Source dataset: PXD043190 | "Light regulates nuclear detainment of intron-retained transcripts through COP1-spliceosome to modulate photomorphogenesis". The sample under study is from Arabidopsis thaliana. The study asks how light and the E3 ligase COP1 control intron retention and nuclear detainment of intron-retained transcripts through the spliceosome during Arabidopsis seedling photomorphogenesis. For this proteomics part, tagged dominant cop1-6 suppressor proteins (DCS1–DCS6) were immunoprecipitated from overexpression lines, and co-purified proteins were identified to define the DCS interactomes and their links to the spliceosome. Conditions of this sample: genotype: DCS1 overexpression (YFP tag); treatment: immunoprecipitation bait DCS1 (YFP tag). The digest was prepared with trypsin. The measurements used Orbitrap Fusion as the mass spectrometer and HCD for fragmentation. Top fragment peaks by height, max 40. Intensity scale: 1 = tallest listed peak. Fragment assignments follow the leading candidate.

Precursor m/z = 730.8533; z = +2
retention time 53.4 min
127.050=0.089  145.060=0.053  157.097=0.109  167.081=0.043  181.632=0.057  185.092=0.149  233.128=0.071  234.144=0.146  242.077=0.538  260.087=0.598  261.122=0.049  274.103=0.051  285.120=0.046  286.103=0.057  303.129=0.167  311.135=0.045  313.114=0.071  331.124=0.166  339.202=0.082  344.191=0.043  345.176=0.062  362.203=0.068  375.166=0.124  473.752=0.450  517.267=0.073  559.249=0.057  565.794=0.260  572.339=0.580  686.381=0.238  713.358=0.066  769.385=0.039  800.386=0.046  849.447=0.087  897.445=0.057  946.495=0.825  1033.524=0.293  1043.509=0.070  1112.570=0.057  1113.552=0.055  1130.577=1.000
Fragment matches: {"234.14": "y2", "362.20": "y3", "572.34": "y5", "686.38": "y6", "849.45": "y7", "946.50": "y8", "473.75": "y8(2+)", "1033.52": "y9", "517.27": "y9(2+)", "1130.58": "y10", "565.79": "y10(2+)", "145.06": "b2", "260.09": "b3", "331.12": "b4", "344.19": "y3-H2O", "345.18": "y3-NH3", "1112.57": "y10-H2O", "1113.55": "y10-NH3", "127.05": "b2-H2O", "242.08": "b3-H2O", "313.11": "b4-H2O", "303.13": "a4", "157.10": "internal-PS-CO", "167.08": "internal-PS-H2O", "185.09": "internal-PS", "233.13": "internal-PY-CO", "261.12": "internal-PY", "274.10": "internal-SDA", "339.20": "internal-PLQ", "375.17": "internal-PYN", "559.25": "internal-PSPYN", "713.36": "internal-PYNPLQ"}
First choice: GSDAPSPYNPLQSK
Probability: 0.99
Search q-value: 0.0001; Termini: one end was not made by the enzyme; Residues whose order the peaks leave open: G1-S2, P10-L11, S13-K14